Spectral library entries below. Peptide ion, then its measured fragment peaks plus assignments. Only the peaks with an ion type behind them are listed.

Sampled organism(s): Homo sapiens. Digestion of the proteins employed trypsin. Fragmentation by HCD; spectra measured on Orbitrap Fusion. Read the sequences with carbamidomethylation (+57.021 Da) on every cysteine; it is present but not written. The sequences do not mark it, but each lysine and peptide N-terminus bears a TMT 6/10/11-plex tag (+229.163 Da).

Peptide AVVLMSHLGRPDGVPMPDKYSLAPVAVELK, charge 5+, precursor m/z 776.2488
136.076 = 3 <Y immonium>
169.134 = 8 <int(VP-28)>
197.129 = 9 <int(VP)>
201.123 = 3 <int(SL)>
229.118 = 3 <int(VE)>
230.170 = 9 <intact tag>
268.166 = 8 <int(APV)>
376.276 = 32 <y1>
400.276 = 3 <b2>
489.360 = 34 <y2>
499.345 = 4 <b3>
554.651 = 6 <b14^3+>
587.002 = 3 <b15^3+>
587.342 = 6 <b15^3+ isotope>
600.394 = 4 <y3-18>
612.429 = 4 <b4>
618.403 = 36 <y3>
630.682 = 5 <b16^3+>
717.473 = 15 <y4>
753.429 = 10 <b12^2+>
772.456 = 100 <y17^3+>
781.938 = 3 <b13^2+>
788.510 = 16 <y5>
831.473 = 19 <b14^2+>
887.581 = 3 <y6>
903.828 = 5 <b21^3+>
904.163 = 9 <b21^3+ isotope>
941.522 = 11 <b22^3+>
945.520 = 6 <b16^2+>
965.202 = 24 <b23^3+>
984.633 = 5 <y7>
1030.577 = 6 <b25^3+>
1051.560 = 3 <b18^2+>
1054.255 = 5 <b26^3+>
1054.589 = 12 <b26^3+ isotope>
Reliability: firm

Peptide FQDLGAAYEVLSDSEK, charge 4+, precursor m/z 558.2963
102.055 = 8 <E immonium>
120.081 = 13 <F immonium>
136.076 = 45 <Y immonium>
175.072 = 3 <int(SD-28)>
200.103 = 4 <int(GAA)>
201.123 = 6 <int(LS)>
203.066 = 7 <int(SD)>
207.113 = 9 <int(AY-28)>
230.170 = 13 <intact tag>
235.108 = 9 <int(AY)>
244.157 = 5 <y2-18^2+>
265.118 = 5 <int(YE-28)>
293.113 = 23 <int(YE)>
364.150 = 10 <int(AYE)>
376.276 = 82 <y1>
377.239 = 6 <b1>
392.181 = 8 <int(YEV)>
435.188 = 3 <int(AAYE)>
487.307 = 6 <y2-18>
505.322 = 37 <y2>
574.341 = 3 <y3-18>
592.351 = 37 <y3>
620.324 = 100 <b3>
689.369 = 4 <y4-18>
707.378 = 22 <y4>
733.409 = 14 <b4>
776.396 = 17 <y5-18>
790.431 = 42 <b5>
794.410 = 53 <y5>
861.467 = 30 <b6>
889.483 = 6 <y6-18>
907.493 = 19 <y6>
932.505 = 43 <b7>
1006.564 = 8 <y7>
1095.567 = 5 <b8>
1135.609 = 4 <y8>
1224.609 = 13 <b9>
Reliability: firm

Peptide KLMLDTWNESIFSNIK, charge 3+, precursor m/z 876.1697
120.081 = 23 <F immonium>
159.092 = 12 <W immonium>
230.170 = 78 <intact tag>
376.275 = 100 <y1>
489.360 = 20 <y2>
530.335 = 54 <b5^2+>
580.860 = 20 <b6^2+>
603.404 = 18 <y3>
673.900 = 14 <b7^2+>
690.436 = 54 <y4>
730.922 = 33 <b8^2+>
795.441 = 51 <b9^2+>
829.952 = 53 <b10-18^2+>
837.503 = 83 <y5>
838.959 = 49 <b10^2+>
950.588 = 16 <y6>
1037.619 = 26 <y7>
1059.661 = 13 <b5>
1160.710 = 13 <b6>
1280.708 = 16 <y9>
Reliability: firm